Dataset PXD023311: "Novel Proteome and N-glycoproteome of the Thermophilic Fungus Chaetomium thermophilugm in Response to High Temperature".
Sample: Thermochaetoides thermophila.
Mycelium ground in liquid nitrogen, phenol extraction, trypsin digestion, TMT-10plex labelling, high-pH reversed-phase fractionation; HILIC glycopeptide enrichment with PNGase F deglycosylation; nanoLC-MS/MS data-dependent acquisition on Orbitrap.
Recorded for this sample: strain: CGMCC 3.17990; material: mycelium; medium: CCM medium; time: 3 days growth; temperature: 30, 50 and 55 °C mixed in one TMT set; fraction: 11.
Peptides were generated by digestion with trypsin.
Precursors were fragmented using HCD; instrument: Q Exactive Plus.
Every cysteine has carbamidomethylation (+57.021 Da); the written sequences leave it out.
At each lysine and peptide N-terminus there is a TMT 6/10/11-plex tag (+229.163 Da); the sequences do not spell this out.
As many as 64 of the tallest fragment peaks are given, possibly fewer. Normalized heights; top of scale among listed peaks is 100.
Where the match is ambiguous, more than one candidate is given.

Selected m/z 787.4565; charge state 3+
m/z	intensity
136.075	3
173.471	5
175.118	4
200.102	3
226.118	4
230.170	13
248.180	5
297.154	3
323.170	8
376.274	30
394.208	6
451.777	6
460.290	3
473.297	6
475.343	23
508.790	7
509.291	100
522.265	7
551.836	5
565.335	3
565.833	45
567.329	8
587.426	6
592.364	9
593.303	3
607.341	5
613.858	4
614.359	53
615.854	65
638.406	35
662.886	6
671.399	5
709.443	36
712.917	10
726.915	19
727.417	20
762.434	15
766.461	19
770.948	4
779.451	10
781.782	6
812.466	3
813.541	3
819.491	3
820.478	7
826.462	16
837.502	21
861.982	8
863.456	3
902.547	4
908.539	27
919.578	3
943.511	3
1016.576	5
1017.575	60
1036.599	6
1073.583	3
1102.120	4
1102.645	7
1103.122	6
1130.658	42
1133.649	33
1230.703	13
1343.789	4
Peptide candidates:
1. KWEDLPPQAQAYVK - firm
Modifications: only the fixed ones
Theoretical neutral mass: 2359.3509 Da
Matched intensity: 85%
Protein: Adenylosuccinate synthetase (CTHT_0026290, G0S6I0)
Species: Chaetomium thermophilum
Neutral mass: 2359.348 Da
Order taken from the database: W2-E3
Assignments: b4 2+ = 509.291; y9 2+ = 615.854; b4 = 1017.575; b6 2+ = 614.359; b5 2+ = 565.833; b5 = 1130.658; y4 = 709.443; y3 = 638.406; y8 = 1133.649; y1 = 376.274; y6 = 908.539; y2 = 475.343; y5 = 837.502; b8 2+ isotope = 727.417; b8 2+ = 726.915; b10 2+ = 826.462; b9 2+ = 762.434; y9 = 1230.703; whole tag = 230.170; b11 2+ = 861.982; int(PPQ) = 323.170; y8 2+ = 567.329; int(PPQAQ) = 522.265; y5-NH3 = 820.478; y7 = 1036.599; b1 = 587.426; int(PPQA) = 394.208; b3 2+ = 451.777; b7 2+ = 662.886; precursor-NH3 3+ = 781.782; y9-NH3 2+ = 607.341; int(PQ) = 226.118; b3 = 902.547; y10 = 1343.789; int(PPQAQA) = 593.303; int(QA) = 200.102; int(PQA) = 297.154; Imm-Y = 136.075; b12 2+ = 943.511